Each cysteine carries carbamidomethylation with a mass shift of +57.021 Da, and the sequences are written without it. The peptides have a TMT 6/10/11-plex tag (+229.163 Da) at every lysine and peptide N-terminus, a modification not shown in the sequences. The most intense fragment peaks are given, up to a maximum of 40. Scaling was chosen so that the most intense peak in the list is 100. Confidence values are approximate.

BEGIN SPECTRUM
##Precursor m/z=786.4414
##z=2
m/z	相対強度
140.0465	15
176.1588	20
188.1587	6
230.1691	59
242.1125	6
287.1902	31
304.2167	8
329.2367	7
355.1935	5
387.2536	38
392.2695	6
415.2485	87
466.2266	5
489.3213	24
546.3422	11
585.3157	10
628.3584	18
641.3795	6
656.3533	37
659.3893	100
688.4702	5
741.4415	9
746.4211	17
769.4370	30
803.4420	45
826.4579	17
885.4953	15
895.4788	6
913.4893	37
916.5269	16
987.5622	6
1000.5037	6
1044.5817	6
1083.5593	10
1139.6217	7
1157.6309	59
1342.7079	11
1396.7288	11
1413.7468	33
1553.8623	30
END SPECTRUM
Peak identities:
y2	489.3213
y3	546.3422
y4	659.3893
y5	746.4211
y6	803.4420
y7	916.5269
y8	987.5622
y9	1044.5817
y10	1157.6309
b1	287.1902
b2	415.2485
b4	585.3157
b5	656.3533
b6	769.4370
b7	826.4579
b8	913.4893
b10	1083.5593
y4-H2O	641.3795
y10-H2O	1139.6217
b8-H2O	895.4788
a2	387.2536
a5	628.3584
a6	741.4415
a8	885.4953
int QP[Oxidation]	242.1125
int P[Oxidation]GAI	355.1935
tag ion	230.1691
What it could be:
#1 GQP[Oxidation]GAIGSP[Oxidation]GP[Oxidation]K - 0.90
Mods: oxidation on P3, oxidation on P9 and oxidation on P11 | Monoisotopic mass: 1570.8721 Da | Mass error: -2.4 ppm | Matched intensity: 81% | Backbone bonds with an ion: 10 of 11 | Organism: Nematostella vectensis | Neutral mass: 1570.868 Da | Residues the ladder does not order: P11-K12

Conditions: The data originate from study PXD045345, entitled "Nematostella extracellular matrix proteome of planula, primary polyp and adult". Species sampled: Nematostella vectensis. Protease for the digest: trypsin. Note that the instrument was Q Exactive.